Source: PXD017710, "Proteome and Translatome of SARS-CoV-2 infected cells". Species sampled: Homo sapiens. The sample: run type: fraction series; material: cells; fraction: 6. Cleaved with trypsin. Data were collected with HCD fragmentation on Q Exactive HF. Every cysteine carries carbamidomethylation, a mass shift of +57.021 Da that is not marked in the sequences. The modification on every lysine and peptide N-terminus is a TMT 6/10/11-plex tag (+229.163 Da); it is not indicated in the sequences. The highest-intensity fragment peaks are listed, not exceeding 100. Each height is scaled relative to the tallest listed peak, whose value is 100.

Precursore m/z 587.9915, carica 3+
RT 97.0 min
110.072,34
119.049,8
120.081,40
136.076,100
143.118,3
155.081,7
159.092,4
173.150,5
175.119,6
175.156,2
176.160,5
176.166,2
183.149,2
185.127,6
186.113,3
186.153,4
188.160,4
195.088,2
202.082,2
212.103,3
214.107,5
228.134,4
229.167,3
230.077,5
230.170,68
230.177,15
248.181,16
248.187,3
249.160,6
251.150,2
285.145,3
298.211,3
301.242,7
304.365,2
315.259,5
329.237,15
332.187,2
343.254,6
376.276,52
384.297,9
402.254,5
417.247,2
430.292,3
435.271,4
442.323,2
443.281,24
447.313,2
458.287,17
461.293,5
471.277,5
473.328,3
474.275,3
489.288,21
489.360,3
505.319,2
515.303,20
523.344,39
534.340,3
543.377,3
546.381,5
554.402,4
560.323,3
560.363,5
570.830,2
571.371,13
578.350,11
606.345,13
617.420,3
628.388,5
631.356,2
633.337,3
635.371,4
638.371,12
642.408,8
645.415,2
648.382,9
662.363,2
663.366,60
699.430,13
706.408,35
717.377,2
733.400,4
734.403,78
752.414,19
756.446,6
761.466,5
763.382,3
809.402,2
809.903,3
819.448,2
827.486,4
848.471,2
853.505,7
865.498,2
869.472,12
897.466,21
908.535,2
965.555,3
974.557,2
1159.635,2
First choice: VNYGAYINDFK - 0.99
Mods: only the fixed ones
Formula: C77[13C]8H126N16[15N]2O22
Calculated mass: 1760.9503 Da
Precursor mass error: +1.3 ppm
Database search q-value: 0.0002
From protein: Beta-galactosidase (GLB1, P16278)
Location: 483-493
Observed mass: 1760.953 Da
Assignments: [(376.276, "y1 +K"), (523.344, "y2 +F"), (638.371, "y3 +D"), (752.414, "y4 +N"), (865.498, "y5 +I"), (329.237, "b1 +V"), (443.281, "b2 +N"), (606.345, "b3 +Y"), (663.366, "b4 +G"), (734.403, "b5 +A"), (897.466, "b6 +Y"), (848.471, "y5-NH3"), (301.242, "a1"), (578.350, "a3"), (635.371, "a4"), (706.408, "a5"), (869.472, "a6"), (202.082, "internal ND-CO"), (228.134, "internal IN"), (230.077, "internal ND"), (120.081, "Imm-F"), (136.076, "Imm-Y"), (230.170, "tag ion")]